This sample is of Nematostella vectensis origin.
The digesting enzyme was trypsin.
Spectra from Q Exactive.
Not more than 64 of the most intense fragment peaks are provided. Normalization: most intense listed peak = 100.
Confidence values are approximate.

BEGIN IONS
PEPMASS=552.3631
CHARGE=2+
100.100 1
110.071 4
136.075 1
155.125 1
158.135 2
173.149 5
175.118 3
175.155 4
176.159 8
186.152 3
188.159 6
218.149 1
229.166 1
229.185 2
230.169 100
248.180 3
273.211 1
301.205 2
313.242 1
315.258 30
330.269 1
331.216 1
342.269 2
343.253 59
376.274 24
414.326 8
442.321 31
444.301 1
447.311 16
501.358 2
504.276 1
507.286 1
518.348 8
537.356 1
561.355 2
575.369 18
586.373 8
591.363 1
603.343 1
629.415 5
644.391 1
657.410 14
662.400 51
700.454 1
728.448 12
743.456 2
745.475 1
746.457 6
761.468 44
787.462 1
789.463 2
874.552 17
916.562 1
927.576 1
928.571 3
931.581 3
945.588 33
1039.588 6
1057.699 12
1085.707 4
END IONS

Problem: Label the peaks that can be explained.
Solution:
m/z 376.274: y1 +K[TMT6plex]
m/z 447.311: y2 +A
m/z 518.348: y3 +A
m/z 575.369: y4 +G
m/z 662.400: y5 +S
m/z 761.468: y6 +V
m/z 343.253: b1 +[TMT6plex]-L
m/z 442.321: b2 +V
m/z 586.373: b4 +SG
m/z 657.410: b5 +A
m/z 728.448: b6 +A
m/z 644.391: y5-18
m/z 743.456: y6-18
m/z 315.258: a1
m/z 414.326: a2
m/z 501.358: a3
m/z 629.415: a5
m/z 700.454: a6
m/z 230.169: whole tag

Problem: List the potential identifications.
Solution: [TMT6plex]-LVSGAAK[TMT6plex] - 0.99

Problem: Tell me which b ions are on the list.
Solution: b1, b2, b4, b5 and b6.

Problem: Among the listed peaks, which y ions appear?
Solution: y1, y2, y3, y4, y5 and y6.

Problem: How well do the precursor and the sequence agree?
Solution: Calculated m/z: 552.3631; error: +0.1 ppm.

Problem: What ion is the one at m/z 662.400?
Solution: The ion observed at m/z 662.400 is y5. It represents the last 5 residues (SGAAK), charge 1+.